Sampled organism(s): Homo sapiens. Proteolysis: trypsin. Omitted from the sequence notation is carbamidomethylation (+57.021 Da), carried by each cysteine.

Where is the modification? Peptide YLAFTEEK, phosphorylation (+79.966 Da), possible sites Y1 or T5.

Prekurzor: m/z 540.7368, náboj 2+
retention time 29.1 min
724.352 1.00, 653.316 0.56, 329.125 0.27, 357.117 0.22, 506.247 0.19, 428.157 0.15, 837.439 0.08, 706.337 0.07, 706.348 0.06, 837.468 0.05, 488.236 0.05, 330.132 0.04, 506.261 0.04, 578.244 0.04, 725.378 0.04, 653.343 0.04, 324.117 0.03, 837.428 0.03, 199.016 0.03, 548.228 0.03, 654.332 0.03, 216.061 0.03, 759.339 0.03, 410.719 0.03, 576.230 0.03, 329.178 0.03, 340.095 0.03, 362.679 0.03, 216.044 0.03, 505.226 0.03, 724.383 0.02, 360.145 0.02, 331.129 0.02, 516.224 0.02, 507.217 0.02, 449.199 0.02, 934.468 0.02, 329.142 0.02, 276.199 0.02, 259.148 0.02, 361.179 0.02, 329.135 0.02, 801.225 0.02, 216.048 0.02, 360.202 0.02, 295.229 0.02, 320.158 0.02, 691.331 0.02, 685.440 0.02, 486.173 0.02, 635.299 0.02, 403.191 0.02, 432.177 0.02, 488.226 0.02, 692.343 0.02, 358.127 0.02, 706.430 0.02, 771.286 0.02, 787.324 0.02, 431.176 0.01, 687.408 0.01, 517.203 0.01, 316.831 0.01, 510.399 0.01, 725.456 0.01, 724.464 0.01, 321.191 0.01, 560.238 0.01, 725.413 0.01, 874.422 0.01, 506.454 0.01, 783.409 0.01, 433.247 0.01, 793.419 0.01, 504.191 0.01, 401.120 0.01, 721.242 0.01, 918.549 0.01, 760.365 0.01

The position is Y1, as in Y[Phospho]LAFTEEK. b2 at 357.117, y5 at 653.316 and y6 at 724.352 can be explained by Y1 but not by T5.

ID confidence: confident
Explained peaks: 216.044 = a1, 320.158 = int. AFT, 329.125 = a2, 357.117 = b2, 362.679 = y6^2+, 428.157 = b3, 433.247 = int. LAFT, 488.236 = y4-H2O, 506.247 = y4, 635.299 = y5-H2O, 653.316 = y5, 706.337 = y6-H2O, 724.352 = y6, 837.439 = y7